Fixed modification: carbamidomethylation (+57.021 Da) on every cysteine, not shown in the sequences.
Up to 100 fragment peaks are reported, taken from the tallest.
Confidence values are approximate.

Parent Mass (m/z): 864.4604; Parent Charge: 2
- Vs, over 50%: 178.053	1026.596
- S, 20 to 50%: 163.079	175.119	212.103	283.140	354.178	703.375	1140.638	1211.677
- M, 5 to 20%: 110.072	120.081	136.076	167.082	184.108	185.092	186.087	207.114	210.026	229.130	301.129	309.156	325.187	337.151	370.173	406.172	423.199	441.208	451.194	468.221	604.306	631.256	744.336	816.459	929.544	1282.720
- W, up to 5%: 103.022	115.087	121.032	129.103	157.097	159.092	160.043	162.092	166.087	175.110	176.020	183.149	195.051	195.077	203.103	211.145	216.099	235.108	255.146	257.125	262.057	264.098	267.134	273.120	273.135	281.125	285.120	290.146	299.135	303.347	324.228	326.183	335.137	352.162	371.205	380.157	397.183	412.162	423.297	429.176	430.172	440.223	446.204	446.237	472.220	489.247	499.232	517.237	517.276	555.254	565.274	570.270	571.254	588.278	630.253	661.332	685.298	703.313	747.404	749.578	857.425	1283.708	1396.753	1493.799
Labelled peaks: 175.119 y(1) | 290.146 y(2) | 446.237 y(4) | 517.276 y(5) | 604.306 y(6) | 703.375 y(7) | 816.459 y(8) | 929.544 y(9) | 1026.596 y(10) | 1140.638 y(11) | 1211.677 y(12) | 1282.720 y(13) | 1396.753 y(14) | 1493.799 y(15) | 747.404 y(15)++ | 235.108 b(2) | 446.204 b(4) | 517.237 b(5) | 588.278 b(6) | 273.120 y(2)-NH3 | 371.205 y(3)-H2O | 429.176 b(4)-NH3 | 499.232 b(5)-H2O | 570.270 b(6)-H2O | 571.254 b(6)-NH3 | 685.298 b(7)-NH3 | 207.114 a(2) | 489.247 a(5) | 129.103 internal GV-CO | 157.097 internal GV | 167.082 internal SP-H2O | 183.149 internal PI-CO | 184.108 internal PN-CO | 185.092 internal SP | 186.087 internal NA | 211.145 internal PI | 212.103 internal PN | 216.099 internal SAG | 257.125 internal NAA | 281.125 internal SPN-H2O | 283.140 internal PNA | 299.135 internal SPN | 324.228 internal PII | 325.187 internal NPI | 354.178 internal PNAA | 370.173 internal SPNA | 423.297 internal PIIV | 468.221 internal PNAAN | 565.274 internal PNAANP | 120.081 immonium F
Top hit: FSPNAANPIIVSAGVDR (almost certain)
Modified residues: none; Share of listed intensity explained: 67%; Backbone bonds with an ion: 14 of 16; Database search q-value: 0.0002; Order taken from the database: F1-S2, G14-V15

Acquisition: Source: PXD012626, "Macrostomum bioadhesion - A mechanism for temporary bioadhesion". Origin (species): Macrostomum lignano. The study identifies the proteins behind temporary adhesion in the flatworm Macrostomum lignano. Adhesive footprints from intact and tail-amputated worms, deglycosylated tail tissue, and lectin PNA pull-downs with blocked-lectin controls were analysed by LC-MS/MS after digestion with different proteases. Footprint, tail tissue or PNA pull-down proteins reduced (DTT), alkylated (iodoacetamide), digested with trypsin, chymotrypsin, V8, LysC or LysN, ZipTip C18 cleanup; nano-HPLC C18 column coupled to Q Exactive. Digestion of the proteins employed trypsin. The instrument was Q Exactive, and the fragmentation method was HCD.